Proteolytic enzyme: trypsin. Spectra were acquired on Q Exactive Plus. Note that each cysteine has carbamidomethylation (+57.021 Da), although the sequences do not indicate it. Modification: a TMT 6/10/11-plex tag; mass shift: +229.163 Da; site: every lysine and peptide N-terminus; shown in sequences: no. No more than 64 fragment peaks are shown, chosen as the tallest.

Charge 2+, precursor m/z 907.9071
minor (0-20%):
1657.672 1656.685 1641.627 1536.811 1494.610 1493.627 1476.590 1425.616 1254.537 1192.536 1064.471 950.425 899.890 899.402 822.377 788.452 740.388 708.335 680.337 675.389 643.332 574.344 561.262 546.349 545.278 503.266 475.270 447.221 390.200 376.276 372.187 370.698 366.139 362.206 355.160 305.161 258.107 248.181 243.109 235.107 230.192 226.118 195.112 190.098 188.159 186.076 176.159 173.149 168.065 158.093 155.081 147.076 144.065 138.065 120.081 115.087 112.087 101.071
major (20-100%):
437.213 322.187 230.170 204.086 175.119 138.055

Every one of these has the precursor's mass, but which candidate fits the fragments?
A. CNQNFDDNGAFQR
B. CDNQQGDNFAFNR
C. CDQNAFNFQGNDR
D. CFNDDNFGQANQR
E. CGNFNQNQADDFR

Choice E (CGNFNQNQADDFR). A count of matched b and y ions gives 3 for A, 3 for B, 3 for C, 3 for D and 14 for E.

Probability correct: 0.99
Fragment annotation: imm. Q at 101.071, imm. R-NH3 at 112.087, imm. F at 120.081, y1-NH3 at 158.093, y1 at 175.119, cleaved tag at 230.170, y2-NH3 at 305.161, y2 at 322.187, a1 at 362.206, b1 at 390.200, y3 at 437.213, b2 at 447.221, b3 at 561.262, a4 at 680.337, b4 at 708.335, b5 at 822.377, parent-NH3++ at 899.402, b6 at 950.425, b7 at 1064.471, b8 at 1192.536, y10 at 1254.537, y12 at 1425.616, b11-NH3 at 1476.590, b11 at 1493.627